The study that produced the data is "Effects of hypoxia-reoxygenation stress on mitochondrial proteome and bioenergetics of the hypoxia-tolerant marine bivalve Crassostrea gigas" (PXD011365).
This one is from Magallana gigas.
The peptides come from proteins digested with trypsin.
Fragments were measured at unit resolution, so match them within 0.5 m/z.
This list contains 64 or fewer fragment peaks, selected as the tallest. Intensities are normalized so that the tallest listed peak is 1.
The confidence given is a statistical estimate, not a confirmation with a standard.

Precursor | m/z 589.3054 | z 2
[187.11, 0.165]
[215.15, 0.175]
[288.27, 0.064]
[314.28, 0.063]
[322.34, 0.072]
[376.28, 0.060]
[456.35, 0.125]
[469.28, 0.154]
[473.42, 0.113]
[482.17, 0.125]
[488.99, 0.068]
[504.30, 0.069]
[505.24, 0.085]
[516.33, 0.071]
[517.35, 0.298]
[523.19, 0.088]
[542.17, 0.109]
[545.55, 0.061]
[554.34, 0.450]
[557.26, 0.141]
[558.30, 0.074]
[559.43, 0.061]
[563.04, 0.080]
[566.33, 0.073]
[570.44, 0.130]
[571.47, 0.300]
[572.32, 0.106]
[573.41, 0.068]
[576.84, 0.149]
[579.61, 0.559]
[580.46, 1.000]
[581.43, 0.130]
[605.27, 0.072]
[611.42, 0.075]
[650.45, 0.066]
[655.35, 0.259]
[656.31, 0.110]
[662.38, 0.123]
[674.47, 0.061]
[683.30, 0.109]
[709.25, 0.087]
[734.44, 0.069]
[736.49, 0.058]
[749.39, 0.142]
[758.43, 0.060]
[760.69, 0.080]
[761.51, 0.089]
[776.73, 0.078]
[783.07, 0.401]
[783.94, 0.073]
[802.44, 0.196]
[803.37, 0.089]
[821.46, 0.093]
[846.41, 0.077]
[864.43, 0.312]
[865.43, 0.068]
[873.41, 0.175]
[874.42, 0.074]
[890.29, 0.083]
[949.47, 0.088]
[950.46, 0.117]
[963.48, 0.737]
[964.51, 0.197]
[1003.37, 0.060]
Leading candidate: TIVDSGTTDLR
Confidence: secure
PTMs: none
Chemical formula: C48H84N14O20
Calculated monoisotopic mass: 1176.5986 Da
Mass error: -2.0 ppm
Intensity explained: 39%
Cleavages seen: 8 of 10
Neutral mass: 1176.596 Da
Marked peaks: 187.11 = a2, 215.15 = b2, 288.27 = y2, 314.28 = b3, 473.42 = y9-H2O^2, 482.17 = y9^2, 504.30 = y4, 516.33 = b5, 580.46 = prec-H2O^2, 605.27 = y5, 662.38 = y6, 674.47 = b7, 749.39 = y7, 846.41 = y8-H2O, 864.43 = y8, 865.43 = y8 iso1, 890.29 = b9, 963.48 = y9, 964.51 = y9 iso1, 1003.37 = b10